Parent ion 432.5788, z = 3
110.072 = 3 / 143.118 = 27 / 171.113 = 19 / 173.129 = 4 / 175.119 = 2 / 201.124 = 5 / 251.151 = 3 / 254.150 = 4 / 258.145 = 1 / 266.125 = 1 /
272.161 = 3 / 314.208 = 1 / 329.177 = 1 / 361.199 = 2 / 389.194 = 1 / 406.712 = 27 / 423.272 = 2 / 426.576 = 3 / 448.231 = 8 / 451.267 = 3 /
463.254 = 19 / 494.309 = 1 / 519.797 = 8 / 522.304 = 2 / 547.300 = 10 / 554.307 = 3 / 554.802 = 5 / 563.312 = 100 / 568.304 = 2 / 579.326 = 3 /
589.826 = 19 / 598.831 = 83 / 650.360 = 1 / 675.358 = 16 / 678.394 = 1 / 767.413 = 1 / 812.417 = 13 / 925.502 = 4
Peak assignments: y_1 +R = 175.119; y_2 +W = 361.199; y_3 +S = 448.231; y_4 +V = 547.300; y_5 +Q = 675.358; y_6 +H = 812.417; y_6(2+) = 406.712; y_7 +L = 925.502; y_7(2+) = 463.254; y_8(2+) +L = 519.797; y_9(2+) +S = 563.312; y_10(2+) +A = 598.831; b_2 +VA = 171.113; b_3 +S = 258.145; y_5-18(2+) = 329.177; y_9-18(2+) = 554.307; y_9-17(2+) = 554.802; y_10-18(2+) = 589.826; a_2 = 143.118; precursor-18(3+) = 426.576; internal SL-28 = 173.129; internal SL = 201.124; internal LH = 251.151; internal ASL-18 = 254.150; internal HQ = 266.125; internal ASL = 272.161; internal SLL = 314.208; internal SLLH = 451.267; imm H = 110.072
Shortlist:
- VASLLHQVSWR | 0.99
PTMs: none; Bonds covered: 10 of 10; Order not fixed by the main ion series: none

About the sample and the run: Experimental condition: run type: standard. Note that fragmentation was by HCD. Material: synthetic peptides.